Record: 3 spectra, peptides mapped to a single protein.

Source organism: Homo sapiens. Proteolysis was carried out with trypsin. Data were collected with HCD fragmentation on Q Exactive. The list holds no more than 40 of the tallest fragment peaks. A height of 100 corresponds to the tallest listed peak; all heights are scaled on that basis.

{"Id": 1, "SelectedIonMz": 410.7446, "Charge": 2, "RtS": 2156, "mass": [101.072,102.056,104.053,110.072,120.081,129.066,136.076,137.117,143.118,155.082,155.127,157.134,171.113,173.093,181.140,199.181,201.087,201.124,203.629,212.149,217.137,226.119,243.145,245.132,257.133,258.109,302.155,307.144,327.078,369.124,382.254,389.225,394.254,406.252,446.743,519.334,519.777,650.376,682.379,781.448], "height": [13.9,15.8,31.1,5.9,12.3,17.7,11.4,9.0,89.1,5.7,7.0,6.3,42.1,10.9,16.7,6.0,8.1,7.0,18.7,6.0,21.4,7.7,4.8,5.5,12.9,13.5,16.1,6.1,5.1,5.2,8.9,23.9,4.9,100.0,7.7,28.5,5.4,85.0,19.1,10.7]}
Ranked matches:
  AVMLPGAR[+6.0201] - 98%
Ions assigned:
  101.072 int. GA-CO
  104.053 imm(M)
  129.066 int. GA
  143.118 a2
  155.082 int. PG
  171.113 b2
  181.140 y1
  203.629 y4²⁺
  217.137 int. ML-CO
  226.119 int. PGA
  245.132 int. ML
  302.155 b3
  389.225 y4-NH3
  406.252 y4
  519.334 y5
  650.376 y6

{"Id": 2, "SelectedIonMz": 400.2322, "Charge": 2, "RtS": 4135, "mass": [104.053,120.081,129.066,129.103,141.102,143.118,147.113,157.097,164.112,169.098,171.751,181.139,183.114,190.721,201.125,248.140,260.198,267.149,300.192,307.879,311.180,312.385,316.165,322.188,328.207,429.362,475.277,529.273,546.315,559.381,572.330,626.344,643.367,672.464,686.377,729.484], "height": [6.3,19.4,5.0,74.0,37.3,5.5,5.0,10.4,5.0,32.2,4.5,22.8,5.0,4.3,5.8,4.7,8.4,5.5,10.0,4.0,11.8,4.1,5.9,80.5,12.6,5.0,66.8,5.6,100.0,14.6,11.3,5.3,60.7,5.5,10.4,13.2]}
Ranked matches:
  GVPAFFR[+6.0201] - 99%
Ions assigned:
  120.081 imm(F)
  129.103 a2
  141.102 int. PA-CO
  157.097 b2
  164.112 y1-NH3
  169.098 int. PA
  181.139 y1
  311.180 y2-NH3
  316.165 int. PAF
  322.188 y5²⁺
  328.207 y2
  475.277 y3
  546.315 y4
  626.344 y5-NH3
  643.367 y5

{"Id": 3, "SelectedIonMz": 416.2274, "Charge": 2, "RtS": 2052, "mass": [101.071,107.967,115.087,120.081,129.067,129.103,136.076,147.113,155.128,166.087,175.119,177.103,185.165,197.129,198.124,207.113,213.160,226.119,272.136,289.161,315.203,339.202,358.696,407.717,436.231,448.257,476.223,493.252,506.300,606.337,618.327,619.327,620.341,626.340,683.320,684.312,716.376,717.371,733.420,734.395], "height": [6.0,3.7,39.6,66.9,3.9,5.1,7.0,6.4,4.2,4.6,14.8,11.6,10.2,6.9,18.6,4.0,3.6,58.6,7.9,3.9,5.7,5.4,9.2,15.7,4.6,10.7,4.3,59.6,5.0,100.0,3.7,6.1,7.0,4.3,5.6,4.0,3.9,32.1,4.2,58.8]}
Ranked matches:
  PQLGFNR - 99%
Ions assigned:
  101.071 imm(Q)
  120.081 imm(F)
  175.119 y1
  198.124 a2
  226.119 b2
  272.136 y2-NH3
  289.161 y2
  339.202 b3
  407.717 parent-NH3²⁺
  436.231 y3
  476.223 y4-NH3
  493.252 y4
  606.337 y5
  717.371 y6-NH3
  734.395 y6

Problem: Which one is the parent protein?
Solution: 5'-3' exoribonuclease 2 (XRN2, Q9H0D6).

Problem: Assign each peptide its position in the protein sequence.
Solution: GVPAFFR (2-8), AVMLPGAR (768-775), PQLGFNR (797-803).

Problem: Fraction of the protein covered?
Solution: Coverage by residue: 22 of 950 (2%).